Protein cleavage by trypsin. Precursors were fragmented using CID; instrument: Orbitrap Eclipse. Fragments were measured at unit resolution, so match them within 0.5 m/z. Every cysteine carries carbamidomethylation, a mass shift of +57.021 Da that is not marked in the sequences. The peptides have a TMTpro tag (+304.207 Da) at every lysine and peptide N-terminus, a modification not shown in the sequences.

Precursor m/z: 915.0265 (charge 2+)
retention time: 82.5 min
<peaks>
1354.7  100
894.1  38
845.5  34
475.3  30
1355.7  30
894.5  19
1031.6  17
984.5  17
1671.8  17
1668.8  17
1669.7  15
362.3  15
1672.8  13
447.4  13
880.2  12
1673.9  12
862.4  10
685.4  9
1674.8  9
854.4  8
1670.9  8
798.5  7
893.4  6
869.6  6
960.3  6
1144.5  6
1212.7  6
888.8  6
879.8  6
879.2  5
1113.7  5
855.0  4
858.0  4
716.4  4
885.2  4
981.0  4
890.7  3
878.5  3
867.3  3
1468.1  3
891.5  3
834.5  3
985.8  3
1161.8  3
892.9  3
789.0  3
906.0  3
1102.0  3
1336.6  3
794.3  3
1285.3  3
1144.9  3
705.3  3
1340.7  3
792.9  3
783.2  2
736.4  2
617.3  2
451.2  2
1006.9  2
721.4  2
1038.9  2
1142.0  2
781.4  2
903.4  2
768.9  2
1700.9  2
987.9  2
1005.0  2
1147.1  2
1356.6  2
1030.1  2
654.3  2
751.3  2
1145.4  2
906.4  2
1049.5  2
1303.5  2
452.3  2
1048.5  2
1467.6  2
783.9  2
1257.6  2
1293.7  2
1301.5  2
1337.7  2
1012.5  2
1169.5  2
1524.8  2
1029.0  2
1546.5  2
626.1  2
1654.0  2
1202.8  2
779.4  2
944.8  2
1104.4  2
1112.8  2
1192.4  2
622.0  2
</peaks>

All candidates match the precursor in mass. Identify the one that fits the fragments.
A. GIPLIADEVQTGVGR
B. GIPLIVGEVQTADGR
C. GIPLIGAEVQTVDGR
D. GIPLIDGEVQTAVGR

Candidate A. The number of matched b and y ions is 18 for A, 9 for B, 11 for C and 9 for D.

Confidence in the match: 0.99
Peak labels:
617.3  y6
716.4  y7
845.5  y8
1031.6  y10
1144.5  y11
1354.7  y13
362.3  b1
475.3  b2
685.4  b4
798.5  b5
869.6  b6
984.5  b7
1113.7  b8
1212.7  b9
1340.7  b10
447.4  a2
906.0  p-H2O++
1355.7  y13 13C